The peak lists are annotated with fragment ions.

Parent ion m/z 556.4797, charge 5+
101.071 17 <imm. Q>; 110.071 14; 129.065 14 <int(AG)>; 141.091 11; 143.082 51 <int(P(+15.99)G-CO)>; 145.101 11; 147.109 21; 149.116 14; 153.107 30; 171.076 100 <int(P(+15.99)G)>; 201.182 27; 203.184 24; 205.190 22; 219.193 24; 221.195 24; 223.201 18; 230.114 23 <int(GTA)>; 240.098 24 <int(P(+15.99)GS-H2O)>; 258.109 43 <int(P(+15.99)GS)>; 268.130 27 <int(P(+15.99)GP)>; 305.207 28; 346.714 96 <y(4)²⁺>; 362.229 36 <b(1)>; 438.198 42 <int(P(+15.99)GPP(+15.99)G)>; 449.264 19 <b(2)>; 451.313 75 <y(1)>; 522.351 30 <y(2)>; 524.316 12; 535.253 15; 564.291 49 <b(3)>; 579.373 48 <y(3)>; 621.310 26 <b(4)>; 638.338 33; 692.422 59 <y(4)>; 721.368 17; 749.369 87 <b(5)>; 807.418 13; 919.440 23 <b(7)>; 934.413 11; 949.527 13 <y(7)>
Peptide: (+304.21)-GSDGQP(+15.99)GPP(+15.99)GPP(+15.99)GTAGFP(+15.99)GSP(+15.99)GAK(+304.21)
Confidence: very low

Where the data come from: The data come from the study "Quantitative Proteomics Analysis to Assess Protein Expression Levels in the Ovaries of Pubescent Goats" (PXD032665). The sample was sourced from Capra hircus. The digestion used trypsin. Analysis was carried out on Q Exactive HF.